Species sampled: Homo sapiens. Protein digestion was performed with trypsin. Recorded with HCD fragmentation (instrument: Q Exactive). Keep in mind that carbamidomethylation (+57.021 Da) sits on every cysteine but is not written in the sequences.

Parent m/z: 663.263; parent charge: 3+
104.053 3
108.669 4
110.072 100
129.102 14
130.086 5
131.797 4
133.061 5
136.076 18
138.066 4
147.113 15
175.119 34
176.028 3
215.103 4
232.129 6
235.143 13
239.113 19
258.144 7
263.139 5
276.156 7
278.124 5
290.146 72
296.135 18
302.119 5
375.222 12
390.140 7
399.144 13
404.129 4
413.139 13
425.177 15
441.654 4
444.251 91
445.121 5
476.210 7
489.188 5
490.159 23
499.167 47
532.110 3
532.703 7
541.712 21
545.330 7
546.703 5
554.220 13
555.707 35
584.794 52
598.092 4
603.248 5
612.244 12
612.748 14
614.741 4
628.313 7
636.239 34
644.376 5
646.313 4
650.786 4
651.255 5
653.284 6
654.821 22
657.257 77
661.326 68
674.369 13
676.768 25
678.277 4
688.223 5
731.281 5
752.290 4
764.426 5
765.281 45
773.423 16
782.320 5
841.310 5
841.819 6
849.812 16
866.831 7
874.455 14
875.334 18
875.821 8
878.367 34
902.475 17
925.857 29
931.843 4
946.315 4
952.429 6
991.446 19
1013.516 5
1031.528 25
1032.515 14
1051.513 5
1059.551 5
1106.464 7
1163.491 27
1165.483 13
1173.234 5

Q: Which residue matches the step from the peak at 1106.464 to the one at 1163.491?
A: With a residue mass of 57.021, glycine (G) matches the gap of 57.027.

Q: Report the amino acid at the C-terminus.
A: Arginine, written R.

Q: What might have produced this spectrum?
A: HTECCHGDLLECADDR
Assignment confidence: confident

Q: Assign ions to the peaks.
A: 110.072 -> H immonium; 657.257 -> precursor-H2O 3+; 290.146 -> y(2); 499.167 -> b(8) 2+; 765.281 -> y(6); 555.707 -> b(9) 2+; 636.239 -> y(5); 175.119 -> y(1); 878.367 -> y(7); 925.857 -> y(15) 2+; 1163.491 -> y(10); 676.768 -> b(11) 2+; 490.159 -> b(8)-H2O 2+; 239.113 -> b(2); 991.446 -> y(8); 875.334 -> y(14) 2+; 849.812 -> b(14) 2+; 612.748 -> b(10) 2+ 13C; 413.139 -> b(6) 2+; 612.244 -> b(10) 2+; 1106.464 -> y(9); 866.831 -> y(14)-NH3 2+; 476.210 -> y(4); 603.248 -> b(10)-H2O 2+; 688.223 -> b(5); 546.703 -> b(9)-H2O 2+; 441.654 -> b(7) 2+; 650.786 -> y(11) 2+; 404.129 -> b(6)-H2O 2+